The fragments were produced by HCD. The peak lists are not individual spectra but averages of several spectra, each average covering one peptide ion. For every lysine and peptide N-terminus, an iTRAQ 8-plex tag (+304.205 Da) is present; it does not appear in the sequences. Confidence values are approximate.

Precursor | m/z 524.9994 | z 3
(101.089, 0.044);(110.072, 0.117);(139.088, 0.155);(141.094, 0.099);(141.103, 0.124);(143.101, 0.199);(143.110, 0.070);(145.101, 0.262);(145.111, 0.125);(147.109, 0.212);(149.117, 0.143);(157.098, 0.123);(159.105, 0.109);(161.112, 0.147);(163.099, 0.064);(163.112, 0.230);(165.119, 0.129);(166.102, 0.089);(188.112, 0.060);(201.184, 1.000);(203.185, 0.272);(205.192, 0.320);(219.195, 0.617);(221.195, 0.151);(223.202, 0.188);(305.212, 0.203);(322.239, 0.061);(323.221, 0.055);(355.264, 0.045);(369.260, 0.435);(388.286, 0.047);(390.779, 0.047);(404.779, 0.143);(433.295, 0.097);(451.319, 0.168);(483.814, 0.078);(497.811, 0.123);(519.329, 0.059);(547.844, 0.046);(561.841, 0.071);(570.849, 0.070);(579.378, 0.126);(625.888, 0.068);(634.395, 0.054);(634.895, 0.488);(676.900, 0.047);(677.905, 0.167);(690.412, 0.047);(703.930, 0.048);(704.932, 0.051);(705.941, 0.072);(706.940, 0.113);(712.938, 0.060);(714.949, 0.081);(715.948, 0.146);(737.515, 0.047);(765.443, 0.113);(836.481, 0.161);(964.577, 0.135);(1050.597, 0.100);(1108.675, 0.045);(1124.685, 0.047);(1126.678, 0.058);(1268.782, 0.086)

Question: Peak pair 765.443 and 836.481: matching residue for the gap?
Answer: The peaks are 71.038 apart, matching alanine (A) with residue mass 71.037.

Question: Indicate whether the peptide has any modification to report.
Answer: No, there is none to report.

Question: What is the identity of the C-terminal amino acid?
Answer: Lysine, written K.

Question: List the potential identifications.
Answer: KAGEGAK [high]

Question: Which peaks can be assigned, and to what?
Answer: {"y1": 451.32, "y3": 579.38, "y5": 765.44, "y6": 836.48, "b1": 737.52, "b1++": 369.26, "b2++": 404.78, "b3++": 433.30, "b4++": 497.81, "b6++": 561.84, "y4-H2O": 690.41, "precursor-NH3+++": 519.33, "tag ion": 305.21}

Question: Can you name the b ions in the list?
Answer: b1, b2, b3, b4 and b6.